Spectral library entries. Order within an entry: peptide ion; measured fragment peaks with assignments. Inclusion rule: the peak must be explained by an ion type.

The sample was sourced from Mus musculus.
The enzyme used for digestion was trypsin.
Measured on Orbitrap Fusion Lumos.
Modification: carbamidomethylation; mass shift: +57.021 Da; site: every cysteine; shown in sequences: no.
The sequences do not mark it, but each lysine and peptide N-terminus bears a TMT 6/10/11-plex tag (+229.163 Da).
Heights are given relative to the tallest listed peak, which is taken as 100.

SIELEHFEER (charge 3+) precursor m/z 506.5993
120.081 11 imm(F)
158.093 11 y1-NH3
175.119 50 y1
230.171 32 intact tag
249.098 9 internal-EH-H2O
249.124 7 internal-FE-CO
257.140 8 internal-HF-CO
267.109 7 internal-EH
277.119 5 internal-FE
285.135 11 internal-HF
287.135 5 y2-NH3
304.162 33 y2
317.203 20 b1
359.170 24 y5++
396.166 8 internal-EHF-H2O
402.292 12 a2
412.276 6 b2-H2O
414.177 4 internal-EHF
415.193 3 y3-H2O
430.286 36 b2
433.204 17 y3
469.760 4 b6++
531.335 15 a3
541.319 8 b3-H2O
559.329 100 b3
580.273 49 y4
644.418 4 a4
672.413 30 b4
717.332 26 y5
773.461 13 a5
801.456 33 b5
846.375 9 y6
959.459 4 y7
1088.501 3 y8
Posterior probability: 99%

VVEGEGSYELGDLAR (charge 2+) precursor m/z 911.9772
136.076 44 imm(Y)
158.093 8 y1-NH3
175.119 50 y1
229.130 8 y2-NH3
230.171 100 intact tag
286.141 10 internal-VEG
301.244 31 a1
329.239 40 b1
359.241 48 y3
400.313 7 a2
428.308 15 b2
557.350 11 b3
644.373 9 y6
743.414 10 b5
800.436 5 b6
869.458 7 b7-H2O
887.467 8 b7
1050.528 7 b8
1080.537 8 y10
1179.575 5 b9
Posterior probability: 99%